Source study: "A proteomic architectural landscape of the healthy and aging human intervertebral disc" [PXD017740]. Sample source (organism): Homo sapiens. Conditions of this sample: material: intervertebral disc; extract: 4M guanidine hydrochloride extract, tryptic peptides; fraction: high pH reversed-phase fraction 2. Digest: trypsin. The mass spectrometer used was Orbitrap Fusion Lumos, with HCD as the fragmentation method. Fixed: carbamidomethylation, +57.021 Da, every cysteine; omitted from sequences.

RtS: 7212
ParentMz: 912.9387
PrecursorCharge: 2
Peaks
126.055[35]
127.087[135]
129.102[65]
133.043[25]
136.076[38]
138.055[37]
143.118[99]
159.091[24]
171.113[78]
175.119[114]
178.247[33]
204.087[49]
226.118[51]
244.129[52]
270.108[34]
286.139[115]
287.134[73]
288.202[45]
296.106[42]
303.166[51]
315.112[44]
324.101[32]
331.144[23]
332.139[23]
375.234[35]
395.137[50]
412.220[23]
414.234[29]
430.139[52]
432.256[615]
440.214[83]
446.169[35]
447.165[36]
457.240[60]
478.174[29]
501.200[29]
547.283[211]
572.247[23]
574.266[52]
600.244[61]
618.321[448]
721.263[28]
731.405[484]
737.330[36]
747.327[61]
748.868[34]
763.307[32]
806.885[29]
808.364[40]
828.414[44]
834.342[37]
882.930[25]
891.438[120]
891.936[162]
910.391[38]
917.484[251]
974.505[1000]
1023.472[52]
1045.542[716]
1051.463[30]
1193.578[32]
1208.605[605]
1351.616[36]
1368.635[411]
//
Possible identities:
1) GLDK(carb)CYAGWLADGSLR - 90%
Mods: carbamylation on K4
Chemical formula: C79H121N23O25S
Calculated monoisotopic mass: 1823.8625 Da
Share of listed intensity explained: 79%
Bonds covered: 14 of 15
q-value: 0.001
Organism: Homo sapiens
Precursor neutral mass: 1823.863 Da
Peak annotations:
133.043,immonium C(cam)
136.076,immonium Y
143.118,a2
159.091,immonium W
171.113,b2
175.119,y1
286.139,b3
287.134,int DK(carb)
288.202,y2
296.106,int CY-CO
324.101,int CY
332.139,int K(carb)C
375.234,y3
395.137,int CYA
432.256,y4
440.214,b4-NH3
447.165,int DK(carb)C
457.240,b4
547.283,y5
600.244,b5-NH3
618.321,y6
731.405,y7
763.307,b6-NH3
834.342,b7-NH3
917.484,y8
974.505,y9
1045.542,y10
1208.605,y11
1351.616,y12-NH3
1368.635,y12